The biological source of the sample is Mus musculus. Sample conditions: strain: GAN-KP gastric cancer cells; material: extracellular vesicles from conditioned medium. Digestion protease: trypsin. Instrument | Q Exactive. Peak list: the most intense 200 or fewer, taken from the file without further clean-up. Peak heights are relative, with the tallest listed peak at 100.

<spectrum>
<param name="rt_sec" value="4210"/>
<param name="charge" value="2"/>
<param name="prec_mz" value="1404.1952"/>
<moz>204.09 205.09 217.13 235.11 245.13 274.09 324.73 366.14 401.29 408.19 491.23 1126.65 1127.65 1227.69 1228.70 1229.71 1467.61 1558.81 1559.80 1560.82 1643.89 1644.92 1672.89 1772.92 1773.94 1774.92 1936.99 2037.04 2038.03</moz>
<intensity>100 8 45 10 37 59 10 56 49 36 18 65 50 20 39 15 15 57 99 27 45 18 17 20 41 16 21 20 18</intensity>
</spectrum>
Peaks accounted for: 401.29 y3 +LIR, 1126.65 y10, 1227.69 y11 +T, 1558.81 y14 +SED, 1772.92 y16 +TI, 2037.04 y18 +TY, 235.11 b2 +FS, 408.19 internal PFY, 1127.65 y10 isotope, 2038.03 y18 isotope
Call: FSEPFYTYTISEDTPIGTEIDLIR
Certainty: probable, 90%
Calculated mass: 2806.3589 Da | Mass error: +6.0 ppm | Matched intensity: 33% | Protein match: FAT atypical cadherin 1 (Fat1, A0A1L1SQU7) | Residues: 2728-2751 | Neutral mass: 2806.376 Da | Residues whose order the peaks leave open: F1-S2, E3-Y6, T7-Y8, T9-I10, S11-D13, P15-D21, L22-R24